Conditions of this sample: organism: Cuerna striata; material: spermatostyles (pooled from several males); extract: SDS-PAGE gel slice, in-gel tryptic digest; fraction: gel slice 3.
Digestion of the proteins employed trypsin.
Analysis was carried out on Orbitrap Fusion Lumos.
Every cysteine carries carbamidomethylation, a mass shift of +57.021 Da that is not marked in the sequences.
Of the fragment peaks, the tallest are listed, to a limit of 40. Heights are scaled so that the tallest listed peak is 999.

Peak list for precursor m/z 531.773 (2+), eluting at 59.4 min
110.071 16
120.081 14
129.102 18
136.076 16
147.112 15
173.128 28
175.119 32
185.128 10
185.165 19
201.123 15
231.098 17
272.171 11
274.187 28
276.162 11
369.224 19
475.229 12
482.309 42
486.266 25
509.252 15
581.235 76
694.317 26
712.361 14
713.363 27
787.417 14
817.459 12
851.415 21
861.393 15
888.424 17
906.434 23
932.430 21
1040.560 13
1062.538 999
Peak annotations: y1 = 175.12, b2 = 185.13, y2 = 272.17, y3 = 369.22, y8++ = 475.23, y4 = 482.31, b5 = 581.24, b6 = 694.32, y7-NH3 = 861.39, b8 = 888.42, y8-NH3 = 932.43, p = 1062.54
What it could be:
1. IAVCDIPPR with a sodium ion in place of a proton (+21.982 Da) (unlocalised) - 90%
From protein: Tubulin beta chain (g.28965, A0A1B6FQ04)
Position in protein: 351-359